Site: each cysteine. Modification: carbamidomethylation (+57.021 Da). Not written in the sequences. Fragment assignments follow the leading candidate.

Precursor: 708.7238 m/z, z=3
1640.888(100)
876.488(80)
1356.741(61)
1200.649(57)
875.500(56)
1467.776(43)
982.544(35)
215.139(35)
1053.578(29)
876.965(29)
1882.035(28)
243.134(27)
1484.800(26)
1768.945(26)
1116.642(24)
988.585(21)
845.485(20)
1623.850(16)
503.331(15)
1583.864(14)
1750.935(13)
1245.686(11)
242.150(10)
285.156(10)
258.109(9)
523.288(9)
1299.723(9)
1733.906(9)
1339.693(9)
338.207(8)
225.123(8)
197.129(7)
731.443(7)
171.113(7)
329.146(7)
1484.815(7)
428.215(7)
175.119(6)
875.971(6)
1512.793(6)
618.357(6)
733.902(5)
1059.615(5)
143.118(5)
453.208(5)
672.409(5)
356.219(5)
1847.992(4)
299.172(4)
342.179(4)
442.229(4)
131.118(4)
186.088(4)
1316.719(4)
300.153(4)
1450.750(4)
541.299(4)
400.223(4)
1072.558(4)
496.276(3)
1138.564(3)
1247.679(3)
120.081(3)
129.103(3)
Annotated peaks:
| m/z | ion |
|---|---|
| 503.33 | y4 |
| 618.36 | y5 +D |
| 731.44 | y6 +L |
| 845.49 | y7 +N |
| 982.54 | y8 +H |
| 1053.58 | y9 +A |
| 1200.65 | y10 +F |
| 1299.72 | y11 +V |
| 1356.74 | y12 +G |
| 1484.80 | y13 +Q |
| 1583.86 | y14 +V |
| 1640.89 | y15 +G |
| 1768.95 | y16 +Q |
| 1882.04 | y17 +L |
| 243.13 | b2 +EL |
| 356.22 | b3 +L |
| 541.30 | b5 +QG |
| 129.10 | y1-H2O |
| 1467.78 | y13-NH3 |
| 733.90 | y13-H2O++ |
| 1623.85 | y15-NH3 |
| 1750.94 | y16-H2O |
| 875.97 | y16-H2O++ |
| 225.12 | b2-H2O |
| 338.21 | b3-H2O |
| 523.29 | b5-H2O |
| 215.14 | a2 |
| 186.09 | QG internal |
| 242.15 | LQ internal |
| 285.16 | QGV internal |
| 299.17 | LQG internal |
| 342.18 | GVQG internal |
| 120.08 | imm F |
Possible identities:
1) ELLQGVQGVFAHNLDSLRK (confidence 0.99)
Formula: C94H154N28O28 | Intensity explained: 65% | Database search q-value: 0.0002 | Source protein: Dynactin subunit 2 isoform X1 (LOC113502115, A0A7E5WGN2) | Protein positions: 337-355 | Order taken from the database: E1-L2, S16-K19

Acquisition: Species in the dataset: Spodoptera frugiperda and Trichoplusia ni. Conditions of this sample: strain: High Five; material: cells; extract: tryptic peptides, high pH reversed-phase prefractionated; method: MaxQuant Andromeda peak list, HCD FTMS. The protease here was trypsin. Fragment m/z values are singly charged equivalents where a charge could be assigned, and as recorded otherwise.